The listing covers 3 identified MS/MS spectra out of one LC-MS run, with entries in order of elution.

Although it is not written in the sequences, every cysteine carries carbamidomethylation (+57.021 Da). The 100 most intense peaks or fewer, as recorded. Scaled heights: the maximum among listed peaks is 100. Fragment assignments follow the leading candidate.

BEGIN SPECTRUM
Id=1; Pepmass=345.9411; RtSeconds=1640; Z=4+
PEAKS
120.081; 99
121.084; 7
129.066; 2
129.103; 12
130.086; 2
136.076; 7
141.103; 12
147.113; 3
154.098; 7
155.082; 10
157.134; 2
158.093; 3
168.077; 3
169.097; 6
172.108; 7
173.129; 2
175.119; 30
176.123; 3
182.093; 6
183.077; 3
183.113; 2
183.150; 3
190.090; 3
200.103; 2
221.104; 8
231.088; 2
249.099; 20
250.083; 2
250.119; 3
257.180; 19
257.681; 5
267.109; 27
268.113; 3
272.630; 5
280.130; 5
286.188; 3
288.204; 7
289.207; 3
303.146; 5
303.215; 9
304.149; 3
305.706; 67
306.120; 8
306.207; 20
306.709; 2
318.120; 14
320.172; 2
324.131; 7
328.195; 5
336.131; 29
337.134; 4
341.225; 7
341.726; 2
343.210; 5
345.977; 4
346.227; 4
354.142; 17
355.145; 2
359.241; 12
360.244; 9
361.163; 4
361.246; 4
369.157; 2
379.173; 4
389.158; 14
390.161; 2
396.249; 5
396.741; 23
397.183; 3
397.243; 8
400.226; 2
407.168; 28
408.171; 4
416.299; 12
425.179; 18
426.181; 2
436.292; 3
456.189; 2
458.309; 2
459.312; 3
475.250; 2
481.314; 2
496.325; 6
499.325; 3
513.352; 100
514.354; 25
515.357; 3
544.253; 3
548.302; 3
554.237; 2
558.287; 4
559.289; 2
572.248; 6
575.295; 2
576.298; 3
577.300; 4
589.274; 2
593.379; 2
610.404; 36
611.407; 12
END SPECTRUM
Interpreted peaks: 175.119 [y1 +R]; 303.215 [y2 +K]; 416.299 [y3 +L]; 513.352 [y4 +P]; 257.180 [y4 2+]; 610.404 [y5 +P]; 305.706 [y5 2+]; 341.225 [y6 2+ +A]; 343.210 [y9 3+ +AFQ]; 267.109 [b2 +EH]; 354.142 [b3 +S]; 425.179 [b4 +A]; 572.248 [b5 +F]; 158.093 [y1-NH3]; 286.188 [y2-NH3]; 496.325 [y4-NH3]; 593.379 [y5-NH3]; 396.741 [y7-NH3 2+]; 249.099 [b2-H2O]; 336.131 [b3-H2O]; 407.168 [b4-H2O]; 554.237 [b5-H2O]; 397.183 [a4]; 544.253 [a5]; 141.103 [int(AP-CO)]; 169.097 [int(AP)]; 172.108 [int(QA-CO)]; 200.103 [int(QA)]; 436.292 [int(PPLK)]; 120.081 [imm F]; 121.084 [imm F iso1]; 176.123 [y1 iso1]; 257.681 [y4 2+ iso1]; 268.113 [b2 iso1]; 306.207 [y5 2+ iso1]; 306.709 [y5 2+ iso2]; 337.134 [b3-H2O iso1]; 341.726 [y6 2+ iso1]; 355.145 [b3 iso1]; 397.243 [y7-NH3 2+ iso1]; 408.171 [b4-H2O iso1]; 426.181 [b4 iso1]; 514.354 [y4 iso1]; 515.357 [y4 iso2]; 611.407 [y5 iso1]
Proposed peptide: EHSAFQAPPLKR, probability 99%
Formula: C62H97N19O17
Calculated monoisotopic mass: 1379.7310 Da

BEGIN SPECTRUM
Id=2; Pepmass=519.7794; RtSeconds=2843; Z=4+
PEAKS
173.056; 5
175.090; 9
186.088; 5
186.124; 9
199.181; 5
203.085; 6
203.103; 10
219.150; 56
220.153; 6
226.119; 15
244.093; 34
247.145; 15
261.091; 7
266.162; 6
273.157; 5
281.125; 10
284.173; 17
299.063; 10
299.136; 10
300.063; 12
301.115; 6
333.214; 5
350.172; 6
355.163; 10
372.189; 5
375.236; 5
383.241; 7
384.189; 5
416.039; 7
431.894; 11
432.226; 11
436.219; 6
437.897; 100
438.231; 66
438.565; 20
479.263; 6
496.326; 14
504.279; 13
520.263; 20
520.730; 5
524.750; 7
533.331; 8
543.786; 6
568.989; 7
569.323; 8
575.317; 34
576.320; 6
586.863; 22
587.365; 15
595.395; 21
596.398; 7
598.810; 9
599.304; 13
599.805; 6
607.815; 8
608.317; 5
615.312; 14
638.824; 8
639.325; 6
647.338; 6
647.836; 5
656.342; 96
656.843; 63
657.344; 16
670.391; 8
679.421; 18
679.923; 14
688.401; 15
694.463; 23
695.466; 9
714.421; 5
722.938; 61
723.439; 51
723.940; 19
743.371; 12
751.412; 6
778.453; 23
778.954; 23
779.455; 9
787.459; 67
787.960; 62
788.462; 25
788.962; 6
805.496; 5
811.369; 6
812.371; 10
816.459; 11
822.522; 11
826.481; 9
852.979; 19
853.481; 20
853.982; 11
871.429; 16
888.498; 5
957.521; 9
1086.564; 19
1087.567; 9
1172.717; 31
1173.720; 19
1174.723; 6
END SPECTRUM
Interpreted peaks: 284.173 [y2 +HK]; 383.241 [y3 +V]; 496.326 [y4 +L]; 595.395 [y5 +V]; 694.463 [y6 +V]; 822.522 [y7 +Q]; 1172.717 [y11]; 586.863 [y11 2+]; 679.421 [y13 2+ +GK]; 722.938 [y14 2+ +S]; 787.459 [y15 2+ +E]; 852.979 [y16 2+ +M]; 568.989 [y16 3+]; 888.498 [y17 2+ +A]; 186.088 [b3 +GAG]; 301.115 [b4 +D]; 266.162 [y2-H2O]; 805.496 [y7-NH3]; 714.421 [y14-NH3 2+]; 778.453 [y15-H2O 2+]; 244.093 [int(AGD)]; 273.157 [int(SGK)]; 479.263 [int(PGPVQ)]; 569.323 [y16 3+ iso1]; 587.365 [y11 2+ iso1]; 596.398 [y5 iso1]; 679.923 [y13 2+ iso1]; 695.466 [y6 iso1]; 723.439 [y14 2+ iso1]; 723.940 [y14 2+ iso2]; 778.954 [y15-H2O 2+ iso1]; 779.455 [y15-H2O 2+ iso2]; 787.960 [y15 2+ iso1]; 788.462 [y15 2+ iso2]; 788.962 [y15 2+ iso3]; 853.481 [y16 2+ iso1]; 853.982 [y16 2+ iso2]; 1173.720 [y11 iso1]; 1174.723 [y11 iso2]
Proposed peptide: GAGDAMESGKPGPVQVVLVHK, probability 99%
Formula: C90H150N26O28S
Calculated monoisotopic mass: 2075.0834 Da
Apparently also in the isolation window: ERESLQQLAEVTR, charge 3, m/z 520.28; its peaks: 375.236 [y3]; 504.279 [y4]; 575.317 [y5]; 615.312 [b5]; 688.401 [y6]; 743.371 [b6]; 816.459 [y7]; 871.429 [b7]

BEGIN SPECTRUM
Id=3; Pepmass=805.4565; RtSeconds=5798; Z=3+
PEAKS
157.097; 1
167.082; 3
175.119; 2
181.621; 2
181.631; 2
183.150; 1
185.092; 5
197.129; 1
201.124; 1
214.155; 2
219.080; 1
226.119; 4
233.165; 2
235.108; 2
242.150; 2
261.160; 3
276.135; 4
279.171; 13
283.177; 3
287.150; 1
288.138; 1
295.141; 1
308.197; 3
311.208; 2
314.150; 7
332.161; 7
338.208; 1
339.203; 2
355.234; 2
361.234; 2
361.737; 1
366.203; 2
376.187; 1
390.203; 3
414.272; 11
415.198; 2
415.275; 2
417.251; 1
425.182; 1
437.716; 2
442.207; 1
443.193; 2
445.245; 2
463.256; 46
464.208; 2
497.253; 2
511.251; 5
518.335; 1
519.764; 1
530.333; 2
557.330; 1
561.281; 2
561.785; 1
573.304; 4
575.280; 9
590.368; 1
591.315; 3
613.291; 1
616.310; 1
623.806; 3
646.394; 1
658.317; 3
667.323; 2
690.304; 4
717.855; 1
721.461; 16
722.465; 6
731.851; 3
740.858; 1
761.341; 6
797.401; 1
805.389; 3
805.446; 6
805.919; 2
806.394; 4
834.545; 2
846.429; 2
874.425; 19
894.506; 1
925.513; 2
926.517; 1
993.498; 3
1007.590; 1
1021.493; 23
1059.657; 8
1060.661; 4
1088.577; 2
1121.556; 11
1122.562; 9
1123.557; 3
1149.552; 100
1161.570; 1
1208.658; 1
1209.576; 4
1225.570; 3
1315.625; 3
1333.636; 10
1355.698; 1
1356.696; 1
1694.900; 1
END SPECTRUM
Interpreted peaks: 414.272 [y4]; 721.461 [y7 +PPL]; 361.234 [y7 2+]; 834.545 [y8 +L]; 1059.657 [y11 +PGA]; 530.333 [y11 2+]; 242.150 [b2 +QI]; 355.234 [b3 +L]; 894.506 [b9]; 1007.590 [b10 +L]; 1208.658 [b13 +SGG]; 1355.698 [b14 +M[Oxidation]]; 338.208 [b3-NH3]; 214.155 [a2]; 361.737 [y7 2+ iso1]; 415.275 [y4 iso1]; 722.465 [y7 iso1]; 1060.661 [y11 iso1]; 1356.696 [b14 iso1]
Proposed peptide: QILLGPNTGLSGGM[Oxidation]PGALPPLPGKI, probability 90%
Formula: C109H184N28O31S
Calculated monoisotopic mass: 2413.3403 Da

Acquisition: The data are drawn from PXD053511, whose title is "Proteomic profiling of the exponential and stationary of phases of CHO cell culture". The sample derives from Cricetulus griseus. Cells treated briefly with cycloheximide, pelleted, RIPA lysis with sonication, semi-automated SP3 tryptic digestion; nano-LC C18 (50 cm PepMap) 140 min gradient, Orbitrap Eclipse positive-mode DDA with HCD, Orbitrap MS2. The sample: strain: CHO-K1GS (non-antibody producing); material: cell pellet; medium: CD FortiCHO with 4 mM L-glutamine; treatment: cycloheximide before harvest; dose: 100 µg/ml for 5 min; time: 96 h (exponential phase). Proteolysis was carried out with trypsin. Which instrument and fragmentation? Orbitrap Eclipse and HCD.